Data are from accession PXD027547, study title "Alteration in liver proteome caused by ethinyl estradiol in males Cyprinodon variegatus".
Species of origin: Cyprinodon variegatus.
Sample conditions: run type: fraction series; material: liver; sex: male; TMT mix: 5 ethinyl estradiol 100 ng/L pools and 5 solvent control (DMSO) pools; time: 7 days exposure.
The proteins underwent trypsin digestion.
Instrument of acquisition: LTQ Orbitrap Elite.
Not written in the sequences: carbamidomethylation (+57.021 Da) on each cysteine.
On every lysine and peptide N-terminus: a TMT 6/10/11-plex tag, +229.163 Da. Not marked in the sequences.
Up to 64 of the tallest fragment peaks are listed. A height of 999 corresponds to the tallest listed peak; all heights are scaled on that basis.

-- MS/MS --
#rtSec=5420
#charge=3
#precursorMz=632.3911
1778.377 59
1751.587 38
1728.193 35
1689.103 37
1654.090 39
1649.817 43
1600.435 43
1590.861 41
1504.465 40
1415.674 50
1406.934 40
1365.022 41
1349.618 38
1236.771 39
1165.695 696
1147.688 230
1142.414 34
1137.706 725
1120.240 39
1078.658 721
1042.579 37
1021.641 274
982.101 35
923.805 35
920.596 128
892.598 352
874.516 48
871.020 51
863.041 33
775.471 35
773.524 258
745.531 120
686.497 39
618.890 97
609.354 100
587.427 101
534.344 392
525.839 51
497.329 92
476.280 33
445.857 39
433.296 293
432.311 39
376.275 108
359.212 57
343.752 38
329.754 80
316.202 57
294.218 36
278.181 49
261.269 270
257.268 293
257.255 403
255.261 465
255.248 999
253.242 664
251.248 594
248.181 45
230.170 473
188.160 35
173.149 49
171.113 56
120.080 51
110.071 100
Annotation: 376.28: y1 +K; 433.30: y2 +G; 534.34: y3 +T; 316.20: y4 2+ +P; 874.52: y7 +GSV; 587.43: b1 +K; 294.22: b1 2+; 686.50: b2 +V; 343.75: b2 2+; 773.52: b3 +S; 920.60: b4 +F; 1021.64: b5 +T; 1078.66: b6 +G; 1165.70: b7 +S; 1147.69: b7-H2O; 745.53: a3; 892.60: a4; 1137.71: a7; 120.08: imm. F; 230.17: whole tag
Putative peptide: KVSFTGSVPTGK (99%)
Modified residues: only the fixed ones
Molecular formula: C78[13C]12H150N17[15N]3O23
Theoretical neutral mass: 1894.1496 Da
Share of listed intensity explained: 48%
Bond coverage: 11 of 11
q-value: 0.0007
Source protein: Aldehyde dehydrogenase 9 family, member A1a, tandem duplicate 2 (A0A3Q2CWT6)
Species: Cyprinodon variegatus